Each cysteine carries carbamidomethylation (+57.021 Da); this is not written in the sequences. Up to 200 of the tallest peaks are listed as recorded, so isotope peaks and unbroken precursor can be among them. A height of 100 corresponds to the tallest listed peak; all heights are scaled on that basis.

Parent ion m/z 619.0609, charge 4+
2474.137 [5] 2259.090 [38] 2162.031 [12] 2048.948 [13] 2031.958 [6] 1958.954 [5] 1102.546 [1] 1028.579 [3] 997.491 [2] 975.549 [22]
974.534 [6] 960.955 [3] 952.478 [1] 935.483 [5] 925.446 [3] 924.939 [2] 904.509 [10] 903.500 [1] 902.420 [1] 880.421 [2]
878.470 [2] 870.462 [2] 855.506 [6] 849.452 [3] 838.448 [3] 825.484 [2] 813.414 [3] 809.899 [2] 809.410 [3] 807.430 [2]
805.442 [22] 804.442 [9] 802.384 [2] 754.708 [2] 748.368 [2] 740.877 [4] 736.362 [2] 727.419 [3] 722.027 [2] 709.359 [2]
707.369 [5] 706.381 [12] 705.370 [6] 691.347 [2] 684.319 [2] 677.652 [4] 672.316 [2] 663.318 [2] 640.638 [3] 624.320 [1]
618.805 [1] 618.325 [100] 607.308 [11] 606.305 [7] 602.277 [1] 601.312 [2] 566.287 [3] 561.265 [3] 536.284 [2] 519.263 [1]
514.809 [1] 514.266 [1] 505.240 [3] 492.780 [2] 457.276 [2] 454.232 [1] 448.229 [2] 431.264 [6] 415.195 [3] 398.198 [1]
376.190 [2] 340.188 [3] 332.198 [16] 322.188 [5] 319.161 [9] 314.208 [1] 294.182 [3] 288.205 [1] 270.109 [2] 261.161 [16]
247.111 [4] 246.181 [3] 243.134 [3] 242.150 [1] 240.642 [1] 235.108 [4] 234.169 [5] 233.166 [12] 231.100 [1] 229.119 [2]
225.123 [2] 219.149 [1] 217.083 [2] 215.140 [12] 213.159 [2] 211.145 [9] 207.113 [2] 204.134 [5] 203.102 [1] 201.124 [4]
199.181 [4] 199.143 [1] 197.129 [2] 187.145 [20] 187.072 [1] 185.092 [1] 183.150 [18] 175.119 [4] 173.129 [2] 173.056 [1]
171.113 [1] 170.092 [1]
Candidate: LTPLEACAHSFFDELREPNVK
Confidence in the match: confident
Runners-up: nothing close
PTMs: only the fixed ones
Chemical formula: C110H169N29O34S
Theoretical neutral mass: 2472.2107 Da
Share of listed intensity explained: 22%
Cleavages seen: 11 of 20
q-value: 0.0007
Protein match: Glycogen synthase kinase-3 beta (gsk3ba, A0A8M3AVR7)
Matched peaks:
* 2259.09 = y19
* 187.15 = a2
* 2048.95 = y17
* 215.14 = b2
* 2162.03 = y18
* 855.51 = y7
* 740.88 = y12++
* 294.18 = b3-H2O
* 925.45 = y15++ isotope
* 340.19 = int PLE
* 640.64 = y16+++
* 246.18 = y2
* 809.41 = y13++
* 457.28 = y4
* 924.94 = y15++
* 197.13 = b2-H2O
* 492.78 = y8++
* 514.27 = int DELR

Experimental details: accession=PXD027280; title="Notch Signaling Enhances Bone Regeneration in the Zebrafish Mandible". The sample material stems from Danio rerio. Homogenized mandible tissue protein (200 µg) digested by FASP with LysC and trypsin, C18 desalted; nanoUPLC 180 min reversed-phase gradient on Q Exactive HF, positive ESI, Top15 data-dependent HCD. Sample details: material: regenerating mandible tissue. Cleaved with trypsin. Spectra were acquired on Q Exactive HF. Processing: isotope clusters collapsed and converted to charge 1; other peaks left as measured.